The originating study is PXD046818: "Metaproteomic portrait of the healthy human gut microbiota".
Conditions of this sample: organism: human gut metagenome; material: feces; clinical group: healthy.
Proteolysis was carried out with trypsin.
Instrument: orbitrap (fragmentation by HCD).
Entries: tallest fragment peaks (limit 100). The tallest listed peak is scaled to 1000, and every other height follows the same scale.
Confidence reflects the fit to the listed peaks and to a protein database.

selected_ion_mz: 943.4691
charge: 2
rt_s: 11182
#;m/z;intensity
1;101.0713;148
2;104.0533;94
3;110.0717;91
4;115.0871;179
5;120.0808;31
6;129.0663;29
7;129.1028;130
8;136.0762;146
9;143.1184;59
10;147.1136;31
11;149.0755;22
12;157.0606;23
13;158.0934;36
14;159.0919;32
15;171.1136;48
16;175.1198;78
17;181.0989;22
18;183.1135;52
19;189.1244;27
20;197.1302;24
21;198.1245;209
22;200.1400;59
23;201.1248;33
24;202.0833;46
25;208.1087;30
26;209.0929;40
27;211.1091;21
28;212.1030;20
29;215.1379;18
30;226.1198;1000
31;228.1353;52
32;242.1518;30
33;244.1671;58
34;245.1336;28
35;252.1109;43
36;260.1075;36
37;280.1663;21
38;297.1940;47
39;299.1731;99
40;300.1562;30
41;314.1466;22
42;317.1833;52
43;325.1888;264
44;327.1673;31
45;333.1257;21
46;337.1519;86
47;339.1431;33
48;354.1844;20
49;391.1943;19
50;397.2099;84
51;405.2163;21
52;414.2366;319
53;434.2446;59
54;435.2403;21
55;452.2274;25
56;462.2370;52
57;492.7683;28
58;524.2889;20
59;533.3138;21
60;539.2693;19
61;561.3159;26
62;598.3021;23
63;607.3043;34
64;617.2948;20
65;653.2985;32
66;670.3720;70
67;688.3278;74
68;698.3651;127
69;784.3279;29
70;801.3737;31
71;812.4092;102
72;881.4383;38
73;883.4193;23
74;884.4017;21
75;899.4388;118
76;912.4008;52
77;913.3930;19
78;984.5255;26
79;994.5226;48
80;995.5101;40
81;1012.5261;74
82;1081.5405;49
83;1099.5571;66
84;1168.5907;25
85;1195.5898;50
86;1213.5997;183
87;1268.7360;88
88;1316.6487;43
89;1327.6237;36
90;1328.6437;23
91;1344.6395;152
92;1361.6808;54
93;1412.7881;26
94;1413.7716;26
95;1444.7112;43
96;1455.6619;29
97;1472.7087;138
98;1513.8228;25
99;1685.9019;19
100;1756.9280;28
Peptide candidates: {"AGLGYVHNSLSNMQPQVA": 0.99}
Formula: C81H128N24O26S; Explained intensity: 48%; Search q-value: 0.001; Specificity: one end was not made by the enzyme
Fragment matches: 101.0713: a2, 104.0533: M immonium, 110.0717: H immonium, 129.0663: b2, 136.0762: Y immonium, 171.1136: y2-H2O, 189.1244: y2, 228.1353: int. GLG, 242.1518: b3, 299.1731: b4, 300.1562: y3-NH3, 317.1833: y3, 325.1888: int. PQV, 333.1257: int. SNM, 339.1431: int. HNS, 397.2099: y4-NH3, 414.2366: y4, 434.2446: a5, 452.2274: int. HNSL, 462.2370: b5, 598.3021: b12-H2O++, 607.3043: b12++, 670.3720: a7, 698.3651: b7, 812.4092: b8, 881.4383: b9-H2O, 899.4388: b9, 984.5255: a10, 994.5226: b10-H2O, 1012.5261: b10, 1081.5405: b11-H2O, 1099.5571: b11, 1195.5898: b12-H2O, 1213.5997: b12, 1316.6487: a13, 1327.6237: b13-NH3, 1344.6395: b13, 1444.7112: a14, 1472.7087: b14